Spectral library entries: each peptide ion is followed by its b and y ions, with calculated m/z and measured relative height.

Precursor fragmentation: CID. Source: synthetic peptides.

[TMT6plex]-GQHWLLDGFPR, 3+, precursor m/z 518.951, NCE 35
175.119 1 y1
238.634 3 y4++
272.172 9 y2
276.658 11 b3++
369.698 100 b4++
415.250 8 b2
419.240 4 y3
426.240 59 b5++
476.262 40 y4
482.782 35 b6++
502.272 15 y8++
540.295 29 b7++
552.309 61 b3
568.806 6 b8++
570.801 1 y9++
591.289 40 y5
642.340 3 b9++
690.867 2 b10++
704.373 71 y6
738.388 2 b4
817.457 39 y7
851.473 1 b5
1003.536 5 y8

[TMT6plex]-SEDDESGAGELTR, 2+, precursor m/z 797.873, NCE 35
276.167 1 y2
317.202 6 b1
389.251 17 y3
446.245 16 b2
518.293 3 y4
561.272 75 b3
575.315 8 y5
639.776 2 y12++
646.352 6 y6
676.299 100 b4
703.373 13 y7
790.405 33 y8
805.341 15 b5
892.373 12 b6
919.448 79 y9
949.395 11 b7
1020.432 13 b8
1034.475 69 y10
1077.453 13 b9
1149.502 14 y11
1206.496 36 b10
1278.544 5 y12
1319.580 10 b11
1420.628 8 b12

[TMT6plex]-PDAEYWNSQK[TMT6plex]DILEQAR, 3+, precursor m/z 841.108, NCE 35
374.215 10 y3
442.250 41 b2
503.257 5 y4
513.287 6 b3
601.359 5 y8++
616.341 8 y5
642.330 18 b4
665.388 3 y9++
708.904 12 y10++
729.425 55 y6
765.925 7 y11++
805.393 24 b5
844.452 2 y7
858.965 8 y12++
896.949 100 b11++
940.497 28 y13++
953.491 22 b12++
991.472 9 b6
1005.018 8 y14++
1010.033 19 b13++
1040.537 90 y15++
1074.554 34 b14++
1098.050 4 y16++
1105.515 9 b7
1138.584 16 b15++
1174.102 22 b16++
1192.547 1 b8
1201.710 4 y8
1320.606 2 b9
1329.769 1 y9
1416.801 2 y10
1530.844 2 y11

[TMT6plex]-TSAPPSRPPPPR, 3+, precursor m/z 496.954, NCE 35
175.119 4 y1
233.642 2 y4++
272.172 1 y2
282.169 7 y5++
331.218 4 b1
360.219 1 y6++
369.224 5 y3
403.735 2 y7++
418.250 6 b2
452.262 1 y8++
463.766 100 b7++
466.277 9 y4
489.287 37 b3
500.788 1 y9++
512.293 4 b8++
536.307 4 y10++
560.819 2 b9++
563.330 87 y5
579.823 14 y11++
586.340 3 b4
609.346 6 b10++
657.872 24 b11++
770.425 5 b6

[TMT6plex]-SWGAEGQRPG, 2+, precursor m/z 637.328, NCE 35
317.202 16 b1
329.193 3 y3
457.252 3 y4
479.230 2 y9++
503.282 13 b2
514.273 62 y5
551.286 100 b8++
560.303 15 b3
599.812 8 b9++
631.340 13 b4
643.316 3 y6
714.353 7 y7
760.383 67 b5
771.374 23 y8
817.404 9 b6
945.463 16 b7
957.454 23 y9
1101.564 3 b8

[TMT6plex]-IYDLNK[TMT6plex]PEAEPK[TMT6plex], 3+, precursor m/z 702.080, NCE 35
301.689 7 y3++
343.254 21 b1
376.276 22 y1
401.729 2 y5++
450.255 1 y6++
473.328 73 y2
506.318 6 b2
602.371 16 y3
603.368 100 b6++
621.345 76 b3
628.884 24 y7++
651.895 10 b7++
673.408 39 y4
685.906 13 y8++
716.416 35 b8++
734.429 23 b4
742.448 80 y9++
751.935 17 b9++
799.961 11 y10++
802.451 14 y5
816.456 59 b10++
848.472 15 b5
864.982 13 b11++
881.493 56 y11++
899.504 55 y6
1205.729 3 b6
1256.761 2 y7
1370.804 1 y8

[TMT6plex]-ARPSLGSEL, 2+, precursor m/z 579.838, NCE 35
301.207 7 b1
321.200 4 b4++
348.177 1 y3
377.742 3 b5++
406.253 7 b6++
429.738 1 y8++
449.769 15 b7++
457.308 11 b2
514.290 100 b8++
518.282 2 y5
554.361 1 b3
641.393 2 b4
702.367 11 y7
754.477 3 b5
811.499 6 b6
858.468 8 y8
898.531 6 b7
1027.573 5 b8

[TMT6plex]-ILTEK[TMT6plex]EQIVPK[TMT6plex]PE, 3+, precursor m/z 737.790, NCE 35
245.113 2 y2
343.254 13 b1
456.338 14 b2
520.321 1 y7++
522.347 8 b5++
557.386 10 b3
584.842 2 y8++
586.868 42 b6++
602.371 5 y3
650.897 85 b7++
686.429 19 b4
699.424 100 y4
707.440 96 b8++
756.974 97 b9++
763.471 23 y9++
798.492 29 y5
805.500 2 b10++
827.993 6 y10++
878.516 20 y11++
911.576 10 y6
935.059 45 y12++
984.129 5 b11++
1032.655 2 b12++
1039.635 5 y7
1043.687 2 b5
1168.677 3 y8
1172.729 3 b6
1300.788 2 b7
1413.872 4 b8
1512.940 11 b9

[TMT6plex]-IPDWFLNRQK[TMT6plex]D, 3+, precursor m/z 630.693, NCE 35
343.254 12 b1
491.303 3 y2
501.798 1 y6++
555.334 34 b3
575.333 1 y7++
619.361 3 y3
668.372 100 y8++
725.886 1 y9++
741.413 4 b4
774.412 50 y10++
775.462 12 y4
888.482 4 b5
889.505 2 y5
1001.566 1 b6
1002.589 1 y6

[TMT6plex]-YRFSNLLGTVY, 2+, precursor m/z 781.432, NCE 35
281.150 1 y2
449.243 5 b5++
505.785 5 b6++
549.335 3 b2
562.327 23 b7++
590.837 24 b8++
641.361 100 b9++
690.896 76 b10++
897.478 4 b5
1010.562 9 b6
1123.646 15 b7
1169.631 2 y10
1180.668 8 b8
1281.715 10 b9
1380.784 1 b10

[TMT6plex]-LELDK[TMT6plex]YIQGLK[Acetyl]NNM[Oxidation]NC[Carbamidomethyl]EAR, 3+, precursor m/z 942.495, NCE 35
343.254 8 b1
375.199 2 y3
472.297 21 b2
529.337 20 b5++
535.229 7 y4
585.381 8 b3
597.753 4 y9++
610.868 63 b6++
649.272 13 y5
667.410 61 b7++
682.806 5 y11++
700.408 100 b4
731.440 71 b8++
746.835 5 y12++
759.950 68 b9++
796.308 10 y6
816.492 42 b10++
884.909 4 y14++
901.545 47 b11++
910.351 83 y7
958.567 35 b12++
1015.588 31 b13++
1024.393 26 y8
1057.666 10 b5
1063.538 46 y15++
1089.106 19 b14++
1121.051 6 y16++
1146.127 24 b15++
1177.593 13 y17++
1194.499 25 y9
1220.729 12 b6
1226.142 7 b16++
1242.115 13 y18++
1290.664 28 b17++
1307.583 7 y10
1326.182 15 b18++
1333.813 24 b7
1364.604 22 y11
1461.872 9 b8
1492.663 10 y12
1518.893 4 b9
1605.747 3 y13
1631.977 6 b10
1768.811 1 y14
1802.083 2 b11

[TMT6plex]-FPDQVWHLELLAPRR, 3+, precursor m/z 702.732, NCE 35
306.701 1 y5++
363.243 13 y6++
377.239 32 b1
428.273 17 y3
474.291 3 b2
484.306 6 y8++
499.310 21 y4
552.835 18 y9++
570.295 74 b7++
589.318 71 b3
612.394 21 y5
626.837 22 b8++
645.875 24 y10++
691.359 61 b9++
695.409 1 y11++
717.377 13 b4
725.478 16 y6
747.901 62 b10++
759.439 100 y12++
804.443 17 b11++
816.445 43 b5
839.961 22 b12++
854.521 16 y7
865.478 99 y14++
888.488 3 b13++
966.538 95 b14++
967.605 48 y8
1002.525 36 b6
1104.664 4 y9
1139.583 3 b7
1252.668 2 b8
1381.710 4 b9
1607.878 1 b11
1678.915 2 b12